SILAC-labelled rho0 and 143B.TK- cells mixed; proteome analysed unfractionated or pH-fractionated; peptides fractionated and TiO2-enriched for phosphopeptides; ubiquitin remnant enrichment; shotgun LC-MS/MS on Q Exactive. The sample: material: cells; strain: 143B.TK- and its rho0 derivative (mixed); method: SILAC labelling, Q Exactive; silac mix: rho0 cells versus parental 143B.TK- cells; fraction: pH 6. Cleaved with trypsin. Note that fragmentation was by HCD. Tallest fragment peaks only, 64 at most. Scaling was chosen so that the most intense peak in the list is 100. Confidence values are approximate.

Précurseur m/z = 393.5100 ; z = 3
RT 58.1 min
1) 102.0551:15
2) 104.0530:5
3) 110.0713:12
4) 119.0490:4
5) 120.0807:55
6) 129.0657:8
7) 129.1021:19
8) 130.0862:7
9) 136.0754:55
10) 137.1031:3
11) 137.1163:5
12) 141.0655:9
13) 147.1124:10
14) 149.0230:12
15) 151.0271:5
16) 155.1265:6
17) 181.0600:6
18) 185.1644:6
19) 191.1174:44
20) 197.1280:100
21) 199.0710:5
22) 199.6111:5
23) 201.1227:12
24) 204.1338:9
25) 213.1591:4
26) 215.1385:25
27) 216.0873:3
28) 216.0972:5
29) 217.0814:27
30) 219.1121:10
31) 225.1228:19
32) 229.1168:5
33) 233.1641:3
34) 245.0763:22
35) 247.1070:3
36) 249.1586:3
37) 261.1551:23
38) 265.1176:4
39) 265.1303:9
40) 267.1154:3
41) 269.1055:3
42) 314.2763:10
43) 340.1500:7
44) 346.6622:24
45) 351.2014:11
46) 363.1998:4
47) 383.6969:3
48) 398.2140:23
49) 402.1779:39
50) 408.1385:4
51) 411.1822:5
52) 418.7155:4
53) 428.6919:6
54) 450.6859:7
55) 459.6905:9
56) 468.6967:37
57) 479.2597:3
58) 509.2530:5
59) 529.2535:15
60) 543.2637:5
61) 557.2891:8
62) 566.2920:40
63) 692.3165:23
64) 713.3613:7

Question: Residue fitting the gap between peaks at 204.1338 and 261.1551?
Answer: A difference of 57.0213 is observed; it matches glycine (G), residue mass 57.0215.

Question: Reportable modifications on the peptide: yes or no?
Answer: No, none to report.

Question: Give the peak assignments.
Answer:
| m/z | ion |
|---|---|
| 147.1124 | y1 +K |
| 204.1338 | y2 +G |
| 261.1551 | y3 +G |
| 398.2140 | y4 +H |
| 199.6111 | y4 2+ |
| 529.2535 | y5 +M |
| 265.1303 | y5 2+ |
| 692.3165 | y6 +Y |
| 346.6622 | y6 2+ |
| 411.1822 | y7 2+ +E |
| 468.6967 | y8 2+ +D |
| 459.6905 | b7 2+ |
| 129.1021 | y1-H2O |
| 130.0862 | y1-NH3 |
| 402.1779 | y7-H2O 2+ |
| 225.1228 | b2-H2O |
| 340.1500 | b3-H2O |
| 102.0551 | a1 |
| 215.1385 | a2 |
| 201.1227 | internal-LD-CO |
| 217.0814 | internal-DE-CO |
| 229.1168 | internal-LD |
| 245.0763 | internal-DE |
| 269.1055 | internal-MH |
| 408.1385 | internal-DEY |
| 104.0530 | imm. M |
| 110.0713 | imm. H |
| 136.0754 | imm. Y |

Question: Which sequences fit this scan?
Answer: ELDEYMHGGK
Certainty: 99%